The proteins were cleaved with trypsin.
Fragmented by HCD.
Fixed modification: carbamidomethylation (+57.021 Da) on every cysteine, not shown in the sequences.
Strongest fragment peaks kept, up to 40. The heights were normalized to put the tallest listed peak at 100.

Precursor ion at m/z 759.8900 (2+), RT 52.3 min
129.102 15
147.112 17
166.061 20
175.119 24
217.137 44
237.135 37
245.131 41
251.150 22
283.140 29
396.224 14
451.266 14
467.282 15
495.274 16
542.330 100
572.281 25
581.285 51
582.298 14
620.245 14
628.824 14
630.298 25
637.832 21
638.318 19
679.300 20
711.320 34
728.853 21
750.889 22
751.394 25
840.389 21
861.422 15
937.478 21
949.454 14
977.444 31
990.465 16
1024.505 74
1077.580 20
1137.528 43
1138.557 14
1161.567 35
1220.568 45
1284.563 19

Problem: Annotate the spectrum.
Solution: y1 +K at 147.112 | y5 at 542.330 | y8 +EQ(deam)H at 937.478 | y9 +S at 1024.505 | y10 +H at 1161.567 | y10^2 at 581.285 | y11^2 +L at 637.832 | b2 +ML at 245.131 | b4 +LH at 495.274 | b5 +S at 582.298 | b7 +EQ(deam) at 840.389 | b8 +H at 977.444 | b11^2 +PGQ at 630.298 | y1-H2O at 129.102 | y10-H2O^2 at 572.281 | y11-H2O^2 at 628.824 | a2 at 217.137 | a4 at 467.282 | a8 at 949.454 | p-H2O^2 at 750.889 | internal-LH at 251.150 | internal-PGQ at 283.140 | internal-PGQL at 396.224 | internal-LLHS at 451.266 | p-H2O^2 iso1 at 751.394

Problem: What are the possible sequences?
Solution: {"MLLHSEQ(deam)HPGQLK": "almost certain, 99%"}